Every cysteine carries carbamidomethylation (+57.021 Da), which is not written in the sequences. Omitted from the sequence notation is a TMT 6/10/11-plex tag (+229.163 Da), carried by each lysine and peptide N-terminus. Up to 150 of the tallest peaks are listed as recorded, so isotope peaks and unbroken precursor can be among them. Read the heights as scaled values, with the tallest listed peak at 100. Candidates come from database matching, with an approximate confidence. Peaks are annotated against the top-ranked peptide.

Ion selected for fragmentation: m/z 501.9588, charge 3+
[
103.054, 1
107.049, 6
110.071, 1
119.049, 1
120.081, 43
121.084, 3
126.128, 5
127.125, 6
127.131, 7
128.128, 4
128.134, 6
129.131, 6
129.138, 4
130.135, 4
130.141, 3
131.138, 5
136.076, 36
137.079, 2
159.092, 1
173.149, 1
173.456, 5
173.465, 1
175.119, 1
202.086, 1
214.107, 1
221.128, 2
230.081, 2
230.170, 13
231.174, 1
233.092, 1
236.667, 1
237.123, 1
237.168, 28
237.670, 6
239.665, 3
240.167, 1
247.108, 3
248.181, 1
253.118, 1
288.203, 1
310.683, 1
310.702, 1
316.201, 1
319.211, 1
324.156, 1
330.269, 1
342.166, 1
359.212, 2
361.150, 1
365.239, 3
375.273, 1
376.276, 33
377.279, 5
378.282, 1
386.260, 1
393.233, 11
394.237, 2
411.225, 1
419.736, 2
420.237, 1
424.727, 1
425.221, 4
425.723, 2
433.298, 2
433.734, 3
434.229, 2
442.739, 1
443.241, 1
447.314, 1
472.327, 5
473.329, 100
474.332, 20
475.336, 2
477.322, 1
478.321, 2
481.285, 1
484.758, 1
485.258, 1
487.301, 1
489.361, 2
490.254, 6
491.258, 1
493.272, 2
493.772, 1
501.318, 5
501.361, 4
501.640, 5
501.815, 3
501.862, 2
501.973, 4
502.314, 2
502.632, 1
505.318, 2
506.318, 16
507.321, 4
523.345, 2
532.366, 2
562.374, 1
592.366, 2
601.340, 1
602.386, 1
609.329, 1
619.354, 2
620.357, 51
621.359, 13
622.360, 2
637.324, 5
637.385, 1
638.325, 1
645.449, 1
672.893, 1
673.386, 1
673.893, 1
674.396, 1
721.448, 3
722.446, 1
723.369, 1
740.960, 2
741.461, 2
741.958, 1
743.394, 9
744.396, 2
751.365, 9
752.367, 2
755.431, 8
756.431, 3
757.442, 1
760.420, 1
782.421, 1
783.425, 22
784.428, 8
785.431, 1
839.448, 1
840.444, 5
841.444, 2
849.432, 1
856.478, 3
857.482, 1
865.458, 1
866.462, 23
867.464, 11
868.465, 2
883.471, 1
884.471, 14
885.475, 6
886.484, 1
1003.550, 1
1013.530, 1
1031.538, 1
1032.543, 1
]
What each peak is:
y1 +K 376.28
y2 +P 473.33
y2++ 237.17
y3++ +F 310.70
y4 +T 721.45
b1 +Y 393.23
b2 +I 506.32
b3 +N 620.36
b4 +Y 783.43
b5 +T 884.47
b6 +F 1031.54
y3-H2O 602.39
b5-H2O 866.46
b6-H2O 1013.53
a1 365.24
a2 478.32
a3 592.37
a4 755.43
a5 856.48
a6 1003.55
imm(F) 120.08
imm(Y) 136.08
tag ion 230.17
reporter 126.13
reporter 127.13
reporter 127.13
reporter 128.13
reporter 128.13
reporter 129.13
reporter 129.14
reporter 130.14
reporter 130.14
reporter 131.14
imm(F) iso1 121.08
imm(Y) iso1 137.08
tag ion iso1 231.17
y2++ iso1 237.67
y1 iso1 377.28
y1 iso2 378.28
b1 iso1 394.24
y2 iso1 474.33
y2 iso2 475.34
b2 iso1 507.32
b3 iso1 621.36
b3 iso2 622.36
y4 iso1 722.45
a4 iso1 756.43
a4 iso2 757.44
b4 iso1 784.43
b4 iso2 785.43
a5 iso1 857.48
b5-H2O iso1 867.46
b5-H2O iso2 868.47
b5 iso1 885.48
b5 iso2 886.48
b6 iso1 1032.54
What it could be:
1) YINYTFPK (prob. 99%)
Mass error: +0.4 ppm
Matched intensity: 76%
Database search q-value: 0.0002
Organism: Homo sapiens
Precursor neutral mass: 1502.855 Da

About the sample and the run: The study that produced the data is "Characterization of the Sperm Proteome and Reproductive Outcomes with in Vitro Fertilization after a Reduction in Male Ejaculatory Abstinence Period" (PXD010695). Material from Homo sapiens was analysed. Experimental condition: material: sperm from semen; clinical group: normal. Cleavage enzyme: trypsin. Instrument = Orbitrap Fusion; fragmentation = HCD.